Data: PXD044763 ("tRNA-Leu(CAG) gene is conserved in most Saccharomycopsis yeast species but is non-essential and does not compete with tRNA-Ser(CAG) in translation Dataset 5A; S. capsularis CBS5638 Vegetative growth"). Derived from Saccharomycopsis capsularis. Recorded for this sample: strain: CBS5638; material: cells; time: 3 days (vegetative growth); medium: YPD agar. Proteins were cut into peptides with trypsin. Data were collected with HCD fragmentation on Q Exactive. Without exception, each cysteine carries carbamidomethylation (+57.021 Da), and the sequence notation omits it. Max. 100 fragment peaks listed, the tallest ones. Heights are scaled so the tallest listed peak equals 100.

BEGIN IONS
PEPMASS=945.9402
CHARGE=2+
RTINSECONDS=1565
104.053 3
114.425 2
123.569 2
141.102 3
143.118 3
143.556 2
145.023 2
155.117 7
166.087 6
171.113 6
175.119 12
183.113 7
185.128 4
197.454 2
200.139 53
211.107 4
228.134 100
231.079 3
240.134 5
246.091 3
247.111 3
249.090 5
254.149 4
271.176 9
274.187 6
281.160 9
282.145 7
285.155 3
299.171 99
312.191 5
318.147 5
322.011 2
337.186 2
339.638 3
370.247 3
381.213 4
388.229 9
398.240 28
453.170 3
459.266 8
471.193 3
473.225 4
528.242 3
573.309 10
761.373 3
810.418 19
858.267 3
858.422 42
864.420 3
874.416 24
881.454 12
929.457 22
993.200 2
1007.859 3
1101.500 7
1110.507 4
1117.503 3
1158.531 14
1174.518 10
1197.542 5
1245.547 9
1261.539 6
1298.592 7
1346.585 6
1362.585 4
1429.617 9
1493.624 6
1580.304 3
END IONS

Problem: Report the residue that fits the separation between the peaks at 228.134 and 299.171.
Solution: A gap of 71.037 fits alanine (A), residue mass 71.037.

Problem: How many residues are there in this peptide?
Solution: 19 amino acid residues.

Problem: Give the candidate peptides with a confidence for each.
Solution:
* NIAVM(ox)TSGGDAPGMNANVR	99%

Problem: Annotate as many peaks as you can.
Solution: 104.053 (Imm-M), 143.118 (int. AV-CO), 171.113 (int. AV), 175.119 (y(1)), 185.128 (int. IA), 200.139 (a(2)), 211.107 (b(2)-NH3), 228.134 (b(2)), 231.079 (int. M(ox)T-H2O), 246.091 (int. MN), 247.111 (int. VM(ox)), 249.090 (int. M(ox)T), 271.176 (a(3)), 274.187 (y(2)), 281.160 (b(3)-H2O), 282.145 (b(3)-NH3), 285.155 (int. ANV), 299.171 (b(3)), 318.147 (int. AVM(ox)), 381.213 (b(4)-NH3), 388.229 (y(3)), 398.240 (b(4)), 459.266 (y(4)), 528.242 (b(5)-NH3), 573.309 (y(5)), 761.373 (y(7)), 858.422 (y(8)), 929.457 (y(9)), 1101.500 (y(11)), 1158.531 (y(12)), 1245.547 (y(13)), 1493.624 (y(15))